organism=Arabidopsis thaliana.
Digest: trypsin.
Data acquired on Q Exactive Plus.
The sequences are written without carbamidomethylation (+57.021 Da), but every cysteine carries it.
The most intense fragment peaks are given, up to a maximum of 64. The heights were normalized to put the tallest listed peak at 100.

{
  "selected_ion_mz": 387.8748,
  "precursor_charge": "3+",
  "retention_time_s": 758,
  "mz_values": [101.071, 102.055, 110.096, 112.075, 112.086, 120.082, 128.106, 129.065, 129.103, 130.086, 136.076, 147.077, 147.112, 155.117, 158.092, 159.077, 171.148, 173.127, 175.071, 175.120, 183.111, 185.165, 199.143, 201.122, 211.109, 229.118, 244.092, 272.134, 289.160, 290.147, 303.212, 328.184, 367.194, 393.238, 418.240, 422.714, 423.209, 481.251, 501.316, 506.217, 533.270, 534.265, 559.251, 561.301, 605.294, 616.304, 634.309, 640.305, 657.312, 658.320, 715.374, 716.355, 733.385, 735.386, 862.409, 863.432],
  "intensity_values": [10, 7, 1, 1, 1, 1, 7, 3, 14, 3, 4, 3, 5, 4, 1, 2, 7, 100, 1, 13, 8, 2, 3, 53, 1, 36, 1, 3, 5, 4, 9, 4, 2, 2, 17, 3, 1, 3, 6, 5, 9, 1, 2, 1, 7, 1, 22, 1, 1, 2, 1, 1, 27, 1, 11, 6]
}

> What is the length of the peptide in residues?
10 residues in total.

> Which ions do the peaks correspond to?
147.112  y1+
303.212  y2+
418.240  y3+
533.270  y4+
634.309  y5+
733.385  y6+
367.194  y6++
862.409  y7+
481.251  y8++
201.122  b2+
129.103  y1-H2O+
130.086  y1-NH3+
616.304  y5-H2O+
715.374  y6-H2O+
716.355  y6-NH3+
422.714  y7-H2O++
423.209  y7-NH3++
183.111  b2-H2O+
173.127  a2+
171.148  internal-VV-CO
199.143  internal-VV
211.109  internal-VE-H2O
229.118  internal-VE
272.134  internal-DR
328.184  internal-VVE
102.055  imm(E)
112.086  imm(R-NH3)

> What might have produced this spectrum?
TVVEVTDDRK
Estimated probability: 0.99

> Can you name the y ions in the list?
y1, y2, y3, y4, y5, y6, y7 and y8.